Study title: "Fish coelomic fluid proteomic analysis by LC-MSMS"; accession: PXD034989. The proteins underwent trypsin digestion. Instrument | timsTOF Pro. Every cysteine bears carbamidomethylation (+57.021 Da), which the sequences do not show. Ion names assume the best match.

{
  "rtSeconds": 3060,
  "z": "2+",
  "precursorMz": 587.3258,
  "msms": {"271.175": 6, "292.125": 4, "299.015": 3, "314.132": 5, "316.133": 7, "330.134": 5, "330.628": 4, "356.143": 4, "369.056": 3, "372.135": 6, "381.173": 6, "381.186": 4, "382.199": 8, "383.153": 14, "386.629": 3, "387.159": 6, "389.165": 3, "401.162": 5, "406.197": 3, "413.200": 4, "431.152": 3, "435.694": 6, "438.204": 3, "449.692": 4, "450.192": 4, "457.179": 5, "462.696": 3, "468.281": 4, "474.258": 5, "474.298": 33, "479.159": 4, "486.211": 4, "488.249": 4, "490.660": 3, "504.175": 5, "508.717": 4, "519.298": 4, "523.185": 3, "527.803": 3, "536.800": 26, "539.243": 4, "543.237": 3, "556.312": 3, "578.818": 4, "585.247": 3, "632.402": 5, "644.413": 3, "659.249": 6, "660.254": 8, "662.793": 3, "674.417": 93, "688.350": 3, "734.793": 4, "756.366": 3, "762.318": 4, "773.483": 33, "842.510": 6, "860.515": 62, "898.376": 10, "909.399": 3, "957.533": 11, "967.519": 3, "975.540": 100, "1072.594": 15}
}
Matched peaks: y4 at 474.298, y6 +SI at 674.417, y7 +V at 773.483, y8 +S at 860.515, y9 +D at 975.540, y10 +P at 1072.594, y10 2+ at 536.800, b3 +TPD at 314.132, b4 +S at 401.162, y2-NH3 at 271.175, y8-H2O at 842.510, y9-H2O at 957.533, b4-H2O at 383.153, DSVS internal at 389.165
Putative peptide: TPDSVSISVLR
Assignment confidence: confident, 99%
Close rivals: none found
Mods: none
Elemental formula: C50H88N14O18
Calculated mass: 1172.6401 Da
Precursor mass error: -2.6 ppm
Share of listed intensity explained: 66%
Backbone bonds with an ion: 6 of 10
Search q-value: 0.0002
Precursor neutral mass: 1172.637 Da